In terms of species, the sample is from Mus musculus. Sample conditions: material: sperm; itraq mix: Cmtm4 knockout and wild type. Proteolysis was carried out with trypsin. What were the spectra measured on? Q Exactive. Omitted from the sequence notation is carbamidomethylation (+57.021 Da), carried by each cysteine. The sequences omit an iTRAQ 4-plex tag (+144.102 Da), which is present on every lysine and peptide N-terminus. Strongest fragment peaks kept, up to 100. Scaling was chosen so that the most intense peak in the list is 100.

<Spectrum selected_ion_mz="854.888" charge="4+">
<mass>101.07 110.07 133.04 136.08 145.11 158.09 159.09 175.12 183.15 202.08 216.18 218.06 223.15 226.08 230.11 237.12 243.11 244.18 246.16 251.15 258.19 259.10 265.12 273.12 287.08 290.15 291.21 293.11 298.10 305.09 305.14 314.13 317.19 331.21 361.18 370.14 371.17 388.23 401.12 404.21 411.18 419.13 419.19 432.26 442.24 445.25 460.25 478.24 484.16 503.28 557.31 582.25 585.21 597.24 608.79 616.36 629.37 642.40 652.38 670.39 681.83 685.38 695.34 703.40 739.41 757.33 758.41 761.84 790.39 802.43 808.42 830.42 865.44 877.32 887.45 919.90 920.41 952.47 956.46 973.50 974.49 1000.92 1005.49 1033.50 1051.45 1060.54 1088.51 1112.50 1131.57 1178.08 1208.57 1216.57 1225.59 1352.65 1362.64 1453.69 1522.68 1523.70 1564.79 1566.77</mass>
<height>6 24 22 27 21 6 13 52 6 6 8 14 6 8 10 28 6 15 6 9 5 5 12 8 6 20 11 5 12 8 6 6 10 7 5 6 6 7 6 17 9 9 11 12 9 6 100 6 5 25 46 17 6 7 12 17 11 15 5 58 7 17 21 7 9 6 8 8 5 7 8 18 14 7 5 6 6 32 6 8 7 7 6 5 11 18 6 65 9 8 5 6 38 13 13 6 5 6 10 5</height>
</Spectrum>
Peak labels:
101.07	Q immonium
110.07	H immonium
133.04	C(cam) immonium
136.08	Y immonium
145.11	whole tag
158.09	y1-NH3
175.12	y1
202.08	internal SN
216.18	a1
218.06	internal CG
223.15	internal HL-CO
237.12	internal TY-CO
243.11	internal NQ
244.18	b1
251.15	internal HL
259.10	internal GSN
265.12	internal TY
273.12	y2-NH3
287.08	internal CGS-H2O
290.15	y2
293.11	internal YE
298.10	internal CH
305.09	internal CGS
314.13	internal SEP
331.21	b2
371.17	internal PIC
411.18	internal CHL
419.13	internal CGSN
419.19	y3
432.26	a3
442.24	b3-H2O
460.25	b3
484.16	internal GECH
557.31	b4
582.25	y4
642.40	a5
652.38	b5-H2O
670.39	b5
681.83	y11 2+
695.34	y5
761.84	y12 2+
802.43	a6
808.42	y6
830.42	b6
865.44	y7
887.45	b7
952.47	y8
956.46	b8-H2O
1000.92	y16 2+
1051.45	y17 2+
1088.51	b9
1112.50	y9
1208.57	y10-NH3
1216.57	b10
1225.59	y10
1362.64	y11
1522.68	y12
First choice: VSEPICGSNQVTYEGECHLCSGILYEDR
Confidence in the match: very strong
Competing matches: none in contention
Modified residues: only the fixed ones
Formula: C140[13C]3H222N39[15N]O51S3
Theoretical neutral mass: 3415.5241 Da
Explained intensity: 71%
Bond coverage: 23 of 27
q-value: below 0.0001
Protein: Serine protease inhibitor Kazal-type 8 (Spink8, Q09TK9)
Residues: 59-86
Precursor neutral mass: 3415.523 Da